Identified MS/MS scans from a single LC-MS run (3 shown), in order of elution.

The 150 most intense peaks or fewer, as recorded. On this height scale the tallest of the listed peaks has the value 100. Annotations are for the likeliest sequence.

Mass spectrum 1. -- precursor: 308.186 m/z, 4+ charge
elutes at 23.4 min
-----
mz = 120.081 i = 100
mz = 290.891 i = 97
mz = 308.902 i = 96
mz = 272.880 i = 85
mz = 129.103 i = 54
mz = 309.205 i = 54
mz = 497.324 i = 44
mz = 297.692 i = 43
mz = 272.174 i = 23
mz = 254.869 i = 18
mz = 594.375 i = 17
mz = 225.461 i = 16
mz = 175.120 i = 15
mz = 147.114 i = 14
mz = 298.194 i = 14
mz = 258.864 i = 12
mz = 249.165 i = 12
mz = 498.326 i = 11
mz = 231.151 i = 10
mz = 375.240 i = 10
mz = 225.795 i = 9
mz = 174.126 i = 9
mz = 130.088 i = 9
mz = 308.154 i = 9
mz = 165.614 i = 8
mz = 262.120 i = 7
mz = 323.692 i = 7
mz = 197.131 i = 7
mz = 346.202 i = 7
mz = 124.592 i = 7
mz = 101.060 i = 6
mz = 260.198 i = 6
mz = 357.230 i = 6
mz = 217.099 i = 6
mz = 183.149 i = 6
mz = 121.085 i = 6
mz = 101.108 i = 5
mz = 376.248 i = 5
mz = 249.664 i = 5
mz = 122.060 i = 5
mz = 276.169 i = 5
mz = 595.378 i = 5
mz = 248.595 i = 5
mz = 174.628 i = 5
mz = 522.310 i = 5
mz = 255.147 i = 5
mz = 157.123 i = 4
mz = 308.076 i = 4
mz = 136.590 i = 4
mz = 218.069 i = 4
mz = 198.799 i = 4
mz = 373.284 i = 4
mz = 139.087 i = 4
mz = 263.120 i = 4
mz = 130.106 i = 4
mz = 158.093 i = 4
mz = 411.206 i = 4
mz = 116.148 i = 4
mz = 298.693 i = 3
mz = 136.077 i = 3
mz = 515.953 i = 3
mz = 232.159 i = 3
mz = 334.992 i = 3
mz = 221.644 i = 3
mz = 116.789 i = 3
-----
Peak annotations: 175.12 [y1 +R], 272.17 [y2 +P], 136.59 [y2²⁺], 497.32 [y4 +PK], 249.17 [y4²⁺], 594.38 [y5 +P], 297.69 [y5²⁺], 198.80 [y5³⁺], 276.17 [b2 +KF], 375.24 [b3 +V], 522.31 [b4 +F], 158.09 [y1-NH3], 255.15 [y2-NH3], 346.20 [y6-NH3²⁺], 357.23 [b3-H2O], 101.11 [a1], 262.12 [int(FN)], 120.08 [imm F], 121.09 [imm F 13C], 249.66 [y4²⁺ 13C], 298.19 [y5²⁺ 13C], 298.69 [y5²⁺ 13C2], 498.33 [y4 13C], 595.38 [y5 13C]
Peptide: KFVFNPPKPR
Probability: 99%

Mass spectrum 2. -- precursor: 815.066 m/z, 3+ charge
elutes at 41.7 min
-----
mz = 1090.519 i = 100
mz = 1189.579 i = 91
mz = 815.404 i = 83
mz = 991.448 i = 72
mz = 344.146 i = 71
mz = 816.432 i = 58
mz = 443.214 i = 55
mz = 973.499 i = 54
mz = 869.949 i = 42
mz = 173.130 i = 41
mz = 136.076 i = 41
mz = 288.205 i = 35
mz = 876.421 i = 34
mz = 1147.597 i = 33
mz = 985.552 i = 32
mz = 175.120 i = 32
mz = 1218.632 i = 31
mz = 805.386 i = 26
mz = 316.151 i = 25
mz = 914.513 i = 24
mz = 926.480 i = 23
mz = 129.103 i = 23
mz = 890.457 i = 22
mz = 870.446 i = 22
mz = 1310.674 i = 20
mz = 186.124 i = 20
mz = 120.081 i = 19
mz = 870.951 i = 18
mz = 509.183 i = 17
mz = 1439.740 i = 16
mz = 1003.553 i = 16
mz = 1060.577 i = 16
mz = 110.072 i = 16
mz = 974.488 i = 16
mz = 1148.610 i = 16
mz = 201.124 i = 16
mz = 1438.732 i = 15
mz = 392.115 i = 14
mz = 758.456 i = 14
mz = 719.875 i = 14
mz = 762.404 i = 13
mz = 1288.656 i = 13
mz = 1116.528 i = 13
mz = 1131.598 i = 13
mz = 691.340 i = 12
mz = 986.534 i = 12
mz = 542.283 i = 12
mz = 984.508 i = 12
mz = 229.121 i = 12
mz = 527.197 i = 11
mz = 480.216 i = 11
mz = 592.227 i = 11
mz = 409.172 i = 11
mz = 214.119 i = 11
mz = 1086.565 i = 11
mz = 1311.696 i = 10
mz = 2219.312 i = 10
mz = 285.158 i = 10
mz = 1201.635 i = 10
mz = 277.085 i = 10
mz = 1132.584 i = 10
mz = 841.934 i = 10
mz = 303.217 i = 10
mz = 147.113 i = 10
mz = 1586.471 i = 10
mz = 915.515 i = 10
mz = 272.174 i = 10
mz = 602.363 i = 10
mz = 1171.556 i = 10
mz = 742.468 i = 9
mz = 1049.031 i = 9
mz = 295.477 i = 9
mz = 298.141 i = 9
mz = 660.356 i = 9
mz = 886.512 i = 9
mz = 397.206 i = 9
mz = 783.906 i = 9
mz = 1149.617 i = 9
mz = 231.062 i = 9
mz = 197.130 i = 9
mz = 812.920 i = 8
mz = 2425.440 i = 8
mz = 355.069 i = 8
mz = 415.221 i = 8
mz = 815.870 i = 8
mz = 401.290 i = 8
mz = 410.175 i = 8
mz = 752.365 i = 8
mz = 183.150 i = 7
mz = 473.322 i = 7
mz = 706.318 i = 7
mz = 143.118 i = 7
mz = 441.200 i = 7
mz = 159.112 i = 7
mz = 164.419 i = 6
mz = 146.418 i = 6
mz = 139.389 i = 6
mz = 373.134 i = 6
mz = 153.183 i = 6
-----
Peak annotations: 147.11 [y1 +K], 303.22 [y2 +R], 473.32 [y4 +GI], 602.36 [y5 +E], 758.46 [y7 +GV], 886.51 [y8 +Q], 1060.58 [y10 +SS], 1147.60 [y11 +S], 1310.67 [y12 +Y], 1438.73 [y14 +GA], 719.88 [y14²⁺], 812.92 [y16²⁺ +SV], 869.95 [y18²⁺ +GG], 926.48 [y19²⁺ +I], 201.12 [b2 +SL], 592.23 [b5 +M[Oxidation]ED], 129.10 [y1-H2O], 173.13 [a2], 285.16 [int(QGV)], 392.12 [int(M[Oxidation]ED)], 409.17 [int(AYSS)], 136.08 [imm Y], 870.45 [y18²⁺ 13C], 870.95 [y18²⁺ 13C2], 1148.61 [y11 13C], 1149.62 [y11 13C2], 1439.74 [y14 13C]
Peptide: SLM[Oxidation]EDIGGSVGAYSSSQGVEGIRK
Probability: 99%

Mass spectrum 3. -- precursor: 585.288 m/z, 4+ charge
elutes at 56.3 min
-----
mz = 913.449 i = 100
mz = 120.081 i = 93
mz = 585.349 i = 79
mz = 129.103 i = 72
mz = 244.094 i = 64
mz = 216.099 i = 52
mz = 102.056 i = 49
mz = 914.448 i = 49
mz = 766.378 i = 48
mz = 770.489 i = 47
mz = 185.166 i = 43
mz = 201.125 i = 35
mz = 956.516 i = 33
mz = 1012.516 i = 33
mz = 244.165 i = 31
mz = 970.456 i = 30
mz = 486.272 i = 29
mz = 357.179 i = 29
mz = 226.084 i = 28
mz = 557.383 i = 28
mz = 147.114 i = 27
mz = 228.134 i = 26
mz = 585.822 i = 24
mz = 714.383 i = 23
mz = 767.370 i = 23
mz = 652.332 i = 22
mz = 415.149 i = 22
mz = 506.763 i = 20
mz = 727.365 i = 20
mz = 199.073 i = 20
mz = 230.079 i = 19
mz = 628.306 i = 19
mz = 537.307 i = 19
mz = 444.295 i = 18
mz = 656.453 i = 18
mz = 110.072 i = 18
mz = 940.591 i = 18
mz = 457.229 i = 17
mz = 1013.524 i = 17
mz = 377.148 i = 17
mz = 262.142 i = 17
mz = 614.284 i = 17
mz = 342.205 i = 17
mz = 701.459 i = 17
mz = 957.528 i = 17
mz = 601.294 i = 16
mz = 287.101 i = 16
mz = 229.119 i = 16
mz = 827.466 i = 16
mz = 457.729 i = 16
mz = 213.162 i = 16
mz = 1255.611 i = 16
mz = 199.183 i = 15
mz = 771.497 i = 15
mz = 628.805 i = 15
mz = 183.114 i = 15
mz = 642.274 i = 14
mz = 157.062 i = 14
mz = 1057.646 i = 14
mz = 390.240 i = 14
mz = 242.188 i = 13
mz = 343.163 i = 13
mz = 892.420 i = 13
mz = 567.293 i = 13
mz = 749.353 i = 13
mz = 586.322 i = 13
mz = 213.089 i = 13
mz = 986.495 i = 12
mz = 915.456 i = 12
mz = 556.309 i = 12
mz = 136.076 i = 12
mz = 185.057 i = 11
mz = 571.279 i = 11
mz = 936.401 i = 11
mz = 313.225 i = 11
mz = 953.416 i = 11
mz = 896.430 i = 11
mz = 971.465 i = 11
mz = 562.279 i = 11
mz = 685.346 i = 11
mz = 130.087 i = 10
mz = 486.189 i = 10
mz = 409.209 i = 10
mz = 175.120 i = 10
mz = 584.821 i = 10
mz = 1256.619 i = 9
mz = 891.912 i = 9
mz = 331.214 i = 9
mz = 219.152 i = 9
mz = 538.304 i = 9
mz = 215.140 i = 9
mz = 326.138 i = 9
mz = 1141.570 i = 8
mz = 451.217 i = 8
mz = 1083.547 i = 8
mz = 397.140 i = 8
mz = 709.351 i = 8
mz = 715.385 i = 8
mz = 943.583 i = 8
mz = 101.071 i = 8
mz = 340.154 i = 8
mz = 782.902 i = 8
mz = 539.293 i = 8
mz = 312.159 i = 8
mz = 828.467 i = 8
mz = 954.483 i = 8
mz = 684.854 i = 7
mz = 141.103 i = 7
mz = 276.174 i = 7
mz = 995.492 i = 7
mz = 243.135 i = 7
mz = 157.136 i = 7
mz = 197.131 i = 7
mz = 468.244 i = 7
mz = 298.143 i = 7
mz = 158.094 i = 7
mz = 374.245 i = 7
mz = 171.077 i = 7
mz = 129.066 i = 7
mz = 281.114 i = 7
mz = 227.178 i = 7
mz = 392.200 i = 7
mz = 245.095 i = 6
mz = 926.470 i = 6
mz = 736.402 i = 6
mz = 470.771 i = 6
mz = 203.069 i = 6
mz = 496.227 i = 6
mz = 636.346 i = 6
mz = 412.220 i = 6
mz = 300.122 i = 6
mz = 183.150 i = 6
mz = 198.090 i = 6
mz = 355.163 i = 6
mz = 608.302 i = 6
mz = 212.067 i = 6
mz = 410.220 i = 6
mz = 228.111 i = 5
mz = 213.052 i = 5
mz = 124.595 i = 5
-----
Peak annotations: 147.11 [y1 +K], 262.14 [y2 +D], 390.24 [y3 +K], 537.31 [y4 +F], 652.33 [y5 +D], 766.38 [y6 +N], 913.45 [y7 +F], 457.23 [y7²⁺], 1012.52 [y8 +V], 506.76 [y8²⁺], 1141.57 [y9 +E], 571.28 [y9²⁺], 1255.61 [y10 +N], 628.31 [y10²⁺], 684.85 [y11²⁺ +I], 891.91 [y15²⁺], 244.09 [b2 +NE], 357.18 [b3 +L], 556.31 [b5 +KA], 970.46 [b9], 1083.55 [b10 +I], 129.10 [y1-H2O], 130.09 [y1-NH3], 749.35 [y6-NH3], 896.43 [y7-NH3], 995.49 [y8-NH3], 562.28 [y9-H2O²⁺], 226.08 [b2-H2O], 340.15 [b3-NH3], 468.24 [b4-NH3], 539.29 [b5-NH3], 636.35 [b6-NH3], 953.42 [b9-NH3], 892.42 [b16-H2O²⁺], 216.10 [a2], 185.06 [int(DS-H2O)], 201.13 [int(DI-CO)], 203.07 [int(DS)], 213.09 [int(PD)], 215.14 [int(EL-CO)], 228.13 [int(IN)], 229.12 [int(DI)], 230.08 [int(ND)], 242.19 [int(LK)], 243.14 [int(EL)], 276.17 [int(FK)], 300.12 [int(PDS)], 313.23 [int(LKA)], 343.16 [int(DIN)], 377.15 [int(FND)], 412.22 [int(KAPD)], 415.15 [int(PDSD)], 642.27 [int(PDSDIN)], 102.06 [imm E], 120.08 [imm F], 245.10 [b2 13C], 457.73 [y7²⁺ 13C], 628.81 [y10²⁺ 13C], 914.45 [y7 13C], 915.46 [y7 13C2], 971.47 [b9 13C], 1013.52 [y8 13C], 1256.62 [y10 13C]
Peptide: NELKAPDSDINEVFNDFKDK
Probability: 99%

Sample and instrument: Sample: Saccharomyces cerevisiae. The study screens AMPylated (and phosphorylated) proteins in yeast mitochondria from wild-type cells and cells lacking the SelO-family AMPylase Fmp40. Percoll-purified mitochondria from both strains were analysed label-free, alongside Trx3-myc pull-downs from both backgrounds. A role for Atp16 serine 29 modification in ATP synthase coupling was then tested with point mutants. Recorded for this sample: material: mitochondria; genotype: fmp40 deletion; method: Orbitrap Exploris 480, DDA positive mode. enzyme=trypsin. The fragments were produced by HCD.